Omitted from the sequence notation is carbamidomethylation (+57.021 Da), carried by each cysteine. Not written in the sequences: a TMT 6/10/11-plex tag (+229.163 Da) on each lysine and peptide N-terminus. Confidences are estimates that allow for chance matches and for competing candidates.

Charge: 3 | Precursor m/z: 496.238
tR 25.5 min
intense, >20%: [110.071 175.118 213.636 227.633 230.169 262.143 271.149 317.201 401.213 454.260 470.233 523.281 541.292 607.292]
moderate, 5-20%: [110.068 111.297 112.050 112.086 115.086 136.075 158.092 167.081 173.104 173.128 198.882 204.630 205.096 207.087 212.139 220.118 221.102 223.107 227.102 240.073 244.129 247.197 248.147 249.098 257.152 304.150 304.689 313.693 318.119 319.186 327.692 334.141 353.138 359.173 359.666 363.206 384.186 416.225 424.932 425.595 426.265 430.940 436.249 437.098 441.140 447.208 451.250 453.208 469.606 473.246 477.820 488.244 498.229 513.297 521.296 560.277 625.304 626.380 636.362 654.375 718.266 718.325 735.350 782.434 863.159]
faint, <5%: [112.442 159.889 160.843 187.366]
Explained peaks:
  175.118 y1 +R
  401.213 y3 +PE
  353.138 y5^2 +HS[+79.9663]
  317.201 b1 +S
  454.260 b2 +H
  227.633 b2^2
  541.292 b3 +S
  271.149 b3^2
  654.375 b4 +I
  327.692 b4^2
  782.434 b5 +Q
  158.092 y1-17
  384.186 y3-17
  470.233 y4-98
  607.292 y5-98
  304.150 y5-98^2
  735.350 y6-98
  436.249 b2-18
  523.281 b3-18
  262.143 b3-18^2
  636.362 b4-18
  426.265 a2
  513.297 a3
  626.380 a4
  227.102 internal PE
  110.071 immonium H
  112.086 immonium R-17
  230.169 intact tag
Candidate sequences: {"SHSIQHS[+79.9663]PER": "99%"}
Mods: phosphorylation on S7; Share of listed intensity explained: 59%; From protein: Bcl-2-associated transcription factor 1 (BCLAF1, Q9NYF8); Location: 262-271; Protein's organism: Homo sapiens; Peptide ends: one end was not made by the enzyme; Stretches of unproven order: H6-S7, P8-E9

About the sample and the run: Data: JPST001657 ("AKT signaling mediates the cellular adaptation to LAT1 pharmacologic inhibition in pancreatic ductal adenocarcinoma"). The sample derives from Homo sapiens. Peptides were generated by digestion with trypsin. The instrument in this experiment was Q Exactive.